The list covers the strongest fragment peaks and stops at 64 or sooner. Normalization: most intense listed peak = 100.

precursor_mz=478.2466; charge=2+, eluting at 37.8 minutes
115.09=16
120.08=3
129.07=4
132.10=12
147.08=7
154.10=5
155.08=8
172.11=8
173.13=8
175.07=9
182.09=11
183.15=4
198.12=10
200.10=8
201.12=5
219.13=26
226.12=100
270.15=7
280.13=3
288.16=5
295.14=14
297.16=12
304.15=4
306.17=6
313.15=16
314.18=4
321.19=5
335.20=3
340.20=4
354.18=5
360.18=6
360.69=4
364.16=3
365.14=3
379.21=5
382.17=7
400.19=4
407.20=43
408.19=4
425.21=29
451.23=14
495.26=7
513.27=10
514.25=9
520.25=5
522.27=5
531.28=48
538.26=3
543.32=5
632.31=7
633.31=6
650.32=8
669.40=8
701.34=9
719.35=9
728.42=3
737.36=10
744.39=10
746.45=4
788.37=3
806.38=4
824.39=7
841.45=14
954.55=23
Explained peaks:
- 132.10: y1
- 219.13: y2
- 306.17: y3
- 531.28: y5
- 200.10: b2
- 297.16: b3
- 425.21: b4
- 522.27: b5
- 650.32: b6
- 737.36: b7
- 824.39: b8
- 201.12: y2-18
- 288.16: y3-18
- 513.27: y5-18
- 514.25: y5-17
- 182.09: b2-18
- 280.13: b3-17
- 407.20: b4-18
- 408.19: b4-17
- 632.31: b6-18
- 633.31: b6-17
- 719.35: b7-18
- 806.38: b8-18
- 172.11: a2
- 147.08: int. SS-28
- 175.07: int. SS
- 198.12: int. PQ-28
- 226.12: int. PQ
- 295.14: int. PQS-18
- 313.15: int. PQS
- 354.18: int. QPQ
- 400.19: int. PQSS
- 451.23: int. PQPQ
- 538.26: int. PQPQS
Sequences that fit: {"QAPQPQSSL": "confident, 99%"}
Chemical formula: C40H66N12O15; Monoisotopic mass: 954.4771 Da; Mass error: +1.7 ppm; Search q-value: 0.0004; Protein: Transcriptional repressor p66-beta (GATAD2B, Q8WXI9); Residues: 510-518; Organism: Homo sapiens; Order not fixed by the main ion series: Q1-A2

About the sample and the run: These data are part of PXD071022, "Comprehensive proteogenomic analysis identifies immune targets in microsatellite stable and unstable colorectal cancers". Sample species: Homo sapiens. Sample details: material: primary tumor tissue (colon); clinical group: colorectal adenocarcinoma; extract: HLA class I peptides (W6/32 immunoprecipitation). Enzyme field: none; sample not digested. Acquisition instrument: Orbitrap Ascend.